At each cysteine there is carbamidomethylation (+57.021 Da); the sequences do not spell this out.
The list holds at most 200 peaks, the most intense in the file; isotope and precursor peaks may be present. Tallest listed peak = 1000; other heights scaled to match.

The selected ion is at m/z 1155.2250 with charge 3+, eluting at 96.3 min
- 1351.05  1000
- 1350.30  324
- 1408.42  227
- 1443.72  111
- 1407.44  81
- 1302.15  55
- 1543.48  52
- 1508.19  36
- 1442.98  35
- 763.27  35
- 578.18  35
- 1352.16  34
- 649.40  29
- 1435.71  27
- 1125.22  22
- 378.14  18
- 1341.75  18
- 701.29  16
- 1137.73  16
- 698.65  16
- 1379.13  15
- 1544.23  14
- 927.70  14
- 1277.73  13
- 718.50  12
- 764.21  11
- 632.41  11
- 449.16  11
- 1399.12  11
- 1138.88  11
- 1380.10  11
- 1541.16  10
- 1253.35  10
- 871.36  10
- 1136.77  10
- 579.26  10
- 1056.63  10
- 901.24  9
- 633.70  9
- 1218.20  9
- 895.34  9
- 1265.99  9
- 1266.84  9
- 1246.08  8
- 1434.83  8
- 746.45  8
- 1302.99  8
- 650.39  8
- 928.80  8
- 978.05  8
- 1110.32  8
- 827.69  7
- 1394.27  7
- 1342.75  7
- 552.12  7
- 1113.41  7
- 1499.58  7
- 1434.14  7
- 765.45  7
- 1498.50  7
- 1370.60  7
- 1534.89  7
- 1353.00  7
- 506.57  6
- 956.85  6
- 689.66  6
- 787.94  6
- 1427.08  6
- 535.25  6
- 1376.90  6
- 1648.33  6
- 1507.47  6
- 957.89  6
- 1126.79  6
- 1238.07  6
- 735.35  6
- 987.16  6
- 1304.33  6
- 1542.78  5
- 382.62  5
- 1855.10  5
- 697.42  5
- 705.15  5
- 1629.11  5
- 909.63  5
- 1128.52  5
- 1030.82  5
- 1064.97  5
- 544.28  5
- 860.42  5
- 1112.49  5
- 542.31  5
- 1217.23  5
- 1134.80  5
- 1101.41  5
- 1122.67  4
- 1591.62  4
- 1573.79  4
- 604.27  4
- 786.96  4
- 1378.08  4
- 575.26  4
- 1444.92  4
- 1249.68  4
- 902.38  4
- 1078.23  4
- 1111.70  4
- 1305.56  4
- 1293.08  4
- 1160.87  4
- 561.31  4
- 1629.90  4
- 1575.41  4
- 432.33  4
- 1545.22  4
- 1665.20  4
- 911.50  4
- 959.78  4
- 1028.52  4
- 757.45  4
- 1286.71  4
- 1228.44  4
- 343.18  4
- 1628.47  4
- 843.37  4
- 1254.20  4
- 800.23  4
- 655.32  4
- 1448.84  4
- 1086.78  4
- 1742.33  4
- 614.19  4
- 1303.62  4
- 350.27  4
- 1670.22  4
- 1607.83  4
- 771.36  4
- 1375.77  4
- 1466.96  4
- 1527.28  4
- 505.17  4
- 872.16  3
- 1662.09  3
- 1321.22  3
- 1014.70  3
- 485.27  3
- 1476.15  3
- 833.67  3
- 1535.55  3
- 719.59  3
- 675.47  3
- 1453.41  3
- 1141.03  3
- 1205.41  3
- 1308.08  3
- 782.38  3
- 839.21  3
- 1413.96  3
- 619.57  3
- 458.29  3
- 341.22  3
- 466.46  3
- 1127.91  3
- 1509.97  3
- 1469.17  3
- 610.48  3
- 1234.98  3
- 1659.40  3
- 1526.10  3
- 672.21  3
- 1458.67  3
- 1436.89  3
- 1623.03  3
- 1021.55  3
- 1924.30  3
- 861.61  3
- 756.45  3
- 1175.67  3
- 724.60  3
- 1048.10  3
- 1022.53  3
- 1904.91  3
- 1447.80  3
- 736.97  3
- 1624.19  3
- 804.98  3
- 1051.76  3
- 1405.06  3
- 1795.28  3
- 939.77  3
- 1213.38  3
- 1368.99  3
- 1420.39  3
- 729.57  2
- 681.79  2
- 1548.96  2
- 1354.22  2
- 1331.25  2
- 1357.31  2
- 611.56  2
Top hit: not identified
Neutral mass: 3462.653 Da

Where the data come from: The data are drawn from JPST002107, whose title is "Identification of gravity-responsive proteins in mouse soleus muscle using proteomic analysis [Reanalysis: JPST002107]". The analysed material came from Mus musculus. Cleaved with trypsin. These are CID spectra acquired on LTQ Orbitrap Elite. The fragment scans are low resolution (about ±0.5 m/z).